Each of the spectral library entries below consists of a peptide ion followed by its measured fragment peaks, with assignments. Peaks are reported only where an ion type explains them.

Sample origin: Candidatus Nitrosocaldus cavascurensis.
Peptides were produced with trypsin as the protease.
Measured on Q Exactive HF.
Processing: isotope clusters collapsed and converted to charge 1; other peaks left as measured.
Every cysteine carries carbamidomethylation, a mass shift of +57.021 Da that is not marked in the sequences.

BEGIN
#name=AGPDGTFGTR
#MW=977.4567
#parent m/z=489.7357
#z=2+
pico 70.066 intens. 67.5 [imm(P)]
pico 101.071 intens. 4.2 [a2]
pico 120.081 intens. 3.0 [imm(F)]
pico 127.087 intens. 11.8 [int(GP-CO)]
pico 129.066 intens. 8.7 [b2]
pico 155.082 intens. 8.5 [int(GP)]
pico 158.092 intens. 2.7 [y1-NH3]
pico 175.119 intens. 11.1 [y1]
pico 185.092 intens. 8.3 [int(PD-CO)]
pico 213.087 intens. 22.9 [int(PD)]
pico 226.118 intens. 3.2 [b3]
pico 270.108 intens. 13.3 [int(GPD)]
pico 276.167 intens. 11.2 [y2]
pico 327.130 intens. 1.8 [int(GPDG)]
pico 333.188 intens. 13.7 [y3]
pico 341.145 intens. 2.7 [b4]
pico 371.157 intens. 2.4 [int(PDGT)]
pico 480.256 intens. 27.1 [y4]
pico 581.304 intens. 13.7 [y5]
pico 620.313 intens. 4.3 [y6-H2O]
pico 638.325 intens. 67.0 [y6]
pico 735.341 intens. 9.8 [y7-H2O]
pico 753.352 intens. 65.1 [y7]
pico 832.395 intens. 33.3 [y8-H2O]
pico 850.405 intens. 100.0 [y8]
pico 889.416 intens. 18.3 [y9-H2O]
pico 907.427 intens. 19.8 [y9]
END
Confidence: 0.99